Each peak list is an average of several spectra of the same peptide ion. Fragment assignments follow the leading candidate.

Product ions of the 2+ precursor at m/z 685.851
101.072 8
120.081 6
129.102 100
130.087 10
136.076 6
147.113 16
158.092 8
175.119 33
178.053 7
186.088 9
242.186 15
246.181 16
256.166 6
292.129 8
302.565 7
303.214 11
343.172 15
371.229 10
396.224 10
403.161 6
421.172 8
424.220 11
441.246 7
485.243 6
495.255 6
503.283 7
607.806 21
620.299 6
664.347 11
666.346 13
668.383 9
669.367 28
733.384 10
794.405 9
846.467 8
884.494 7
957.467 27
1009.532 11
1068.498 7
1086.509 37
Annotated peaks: 147.113 [y1+]; 246.181 [y2+]; 503.283 [y4+]; 666.346 [y5+]; 794.405 [y6+]; 957.467 [y7+]; 1086.509 [y8+]; 607.806 [y9++]; 130.087 [y1-NH3+]; 1068.498 [y8-H2O+]; 396.224 [b3-H2O+]; 129.102 [a1+]; 292.129 [internal-YQ]; 403.161 [internal-EYQ-H2O]; 421.172 [internal-EYQ]; 101.072 [imm. Q]; 136.076 [imm. Y]
Best candidate: [Carbamyl]-LKEYQYQEVK
Conf.: high
Modifications: carbamylation on the N-terminus
Cleavages seen: 8 of 9
Source protein: Threonine--tRNA ligase (thrS, P0A8M3)
Protein positions: 285-294
Species: Escherichia coli

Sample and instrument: Taxonomy: Escherichia coli. Precursors were fragmented using HCD.